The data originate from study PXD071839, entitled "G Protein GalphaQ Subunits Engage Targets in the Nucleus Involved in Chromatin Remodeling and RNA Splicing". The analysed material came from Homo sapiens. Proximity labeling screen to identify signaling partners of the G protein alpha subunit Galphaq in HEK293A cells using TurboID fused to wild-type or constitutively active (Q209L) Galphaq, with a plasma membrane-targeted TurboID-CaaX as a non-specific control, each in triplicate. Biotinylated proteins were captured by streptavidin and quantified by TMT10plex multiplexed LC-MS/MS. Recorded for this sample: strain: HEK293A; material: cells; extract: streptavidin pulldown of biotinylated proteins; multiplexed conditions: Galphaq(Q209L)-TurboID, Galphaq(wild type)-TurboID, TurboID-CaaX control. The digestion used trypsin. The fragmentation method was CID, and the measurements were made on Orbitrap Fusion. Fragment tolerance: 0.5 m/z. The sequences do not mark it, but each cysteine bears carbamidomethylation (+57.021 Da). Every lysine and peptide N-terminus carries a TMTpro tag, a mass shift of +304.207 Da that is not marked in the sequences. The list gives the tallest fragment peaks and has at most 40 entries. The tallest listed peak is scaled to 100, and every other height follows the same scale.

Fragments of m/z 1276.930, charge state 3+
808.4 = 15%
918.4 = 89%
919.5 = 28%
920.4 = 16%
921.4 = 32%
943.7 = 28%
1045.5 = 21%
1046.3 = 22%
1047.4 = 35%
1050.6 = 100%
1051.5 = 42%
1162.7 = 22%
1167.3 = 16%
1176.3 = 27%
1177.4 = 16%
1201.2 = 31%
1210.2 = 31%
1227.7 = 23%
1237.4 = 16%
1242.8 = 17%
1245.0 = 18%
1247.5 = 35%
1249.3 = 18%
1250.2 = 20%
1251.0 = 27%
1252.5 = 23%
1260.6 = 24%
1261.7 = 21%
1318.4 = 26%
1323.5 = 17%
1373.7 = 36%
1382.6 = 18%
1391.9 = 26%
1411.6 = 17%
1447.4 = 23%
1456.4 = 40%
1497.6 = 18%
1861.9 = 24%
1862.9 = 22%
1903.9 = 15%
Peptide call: GSDEDIEPLLQDSSIWELSSFEEPGNQCTEL
Match probability: 0.90
PTMs: only the fixed ones
Chemical formula: C158[13C]7H251N37[15N]2O63S
Backbone bonds with an ion: 13 of 30
Observed mass: 3827.768 Da
Order not fixed by the main ion series: G1-D5, P8-L9, Q11-I15, E17-L18, P24-L31
Identified fragments: [(918.4, "y8"), (1047.4, "y9"), (1176.3, "y10"), (1323.5, "y11"), (1497.6, "y13"), (808.4, "b5"), (921.4, "b6"), (1050.6, "b7"), (1260.6, "b9"), (1373.7, "b10"), (1903.9, "b15"), (1045.5, "b16(2+)"), (1210.2, "b19(2+)"), (1391.9, "b22(2+)"), (1456.4, "b23(2+)"), (943.7, "b15-H2O(2+)"), (1201.2, "b19-H2O(2+)"), (1318.4, "b21-H2O(2+)"), (1447.4, "b23-H2O(2+)"), (919.5, "y8 13C"), (1051.5, "b7 13C"), (1177.4, "y10 13C"), (1261.7, "b9 13C")]